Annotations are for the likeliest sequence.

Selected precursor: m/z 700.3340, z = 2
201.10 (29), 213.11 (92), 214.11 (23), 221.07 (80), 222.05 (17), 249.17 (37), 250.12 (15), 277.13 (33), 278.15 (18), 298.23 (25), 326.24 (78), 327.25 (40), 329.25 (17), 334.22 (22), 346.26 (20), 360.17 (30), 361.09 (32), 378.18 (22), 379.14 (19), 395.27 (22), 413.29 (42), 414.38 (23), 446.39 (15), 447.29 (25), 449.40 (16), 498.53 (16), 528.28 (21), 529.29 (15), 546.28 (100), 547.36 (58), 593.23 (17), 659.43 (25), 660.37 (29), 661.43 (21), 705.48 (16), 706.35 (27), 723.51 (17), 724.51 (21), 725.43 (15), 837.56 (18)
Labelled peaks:
221.07: y2
249.17: a2
277.13: b2
334.22: y3
360.17: b3-18
378.18: b3
528.28: y5-18
546.28: y5
659.43: y6
Call: FETLSYLPDLSD
Conf.: 0.99
Modifications: none
Theoretical neutral mass: 1398.6555 Da
Error: -1.4 ppm
Share of listed intensity explained: 31%
Bond coverage: 6 of 11
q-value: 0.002
Observed mass: 1398.653 Da
Order taken from the database: F1-E2, L4-Y6, P8-D9, S11-D12

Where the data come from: Taxonomy: Arabidopsis thaliana. Sample details: genotype: DCS4 overexpression (Flag tag); treatment: immunoprecipitation bait DCS4 (Flag tag). The protease used was trypsin. These are HCD spectra acquired on Orbitrap Fusion. Low-resolution MS/MS; allow 0.5 m/z on fragment masses.